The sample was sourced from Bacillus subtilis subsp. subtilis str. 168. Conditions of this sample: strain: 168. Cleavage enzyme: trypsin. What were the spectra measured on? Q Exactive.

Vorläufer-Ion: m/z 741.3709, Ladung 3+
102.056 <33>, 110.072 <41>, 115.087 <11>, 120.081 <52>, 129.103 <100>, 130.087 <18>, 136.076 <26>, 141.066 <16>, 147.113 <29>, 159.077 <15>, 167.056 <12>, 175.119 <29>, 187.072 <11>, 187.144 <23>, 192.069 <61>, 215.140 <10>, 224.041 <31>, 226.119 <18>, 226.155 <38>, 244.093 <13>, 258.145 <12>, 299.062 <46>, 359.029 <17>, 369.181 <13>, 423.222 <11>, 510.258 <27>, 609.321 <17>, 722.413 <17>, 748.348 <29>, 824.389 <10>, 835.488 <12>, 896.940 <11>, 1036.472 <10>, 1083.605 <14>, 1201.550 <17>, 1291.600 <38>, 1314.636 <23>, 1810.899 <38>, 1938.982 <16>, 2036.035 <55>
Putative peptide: ADPKTDGTHSETFIIVSFEK
Posterior probability: 99%
PTMs: none; Calculated mass: 2221.0903 Da; Mass error: +0.3 ppm; Bond coverage: 10 of 19; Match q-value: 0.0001; Protein: Phosphoenolpyruvate carboxykinase (ATP) (pckA, P54418); Position in protein: 163-182; Order not shown by the fragments: A1-D2, T5-E11, T12-F13, F18-E19
Peak annotations: 102.056 = imm E, 110.072 = imm H, 120.081 = imm F, 129.103 = y(1)-H2O, 130.087 = y(1)-NH3, 147.113 = y(1), 159.077 = a(2), 187.072 = b(2), 258.145 = y(2)-H2O, 423.222 = y(3), 510.258 = y(4), 609.321 = y(5), 722.413 = y(6), 835.488 = y(7), 896.940 = y(16)-H2O^2+, 1083.605 = y(9), 1810.899 = y(16), 1938.982 = y(17), 2036.035 = y(18)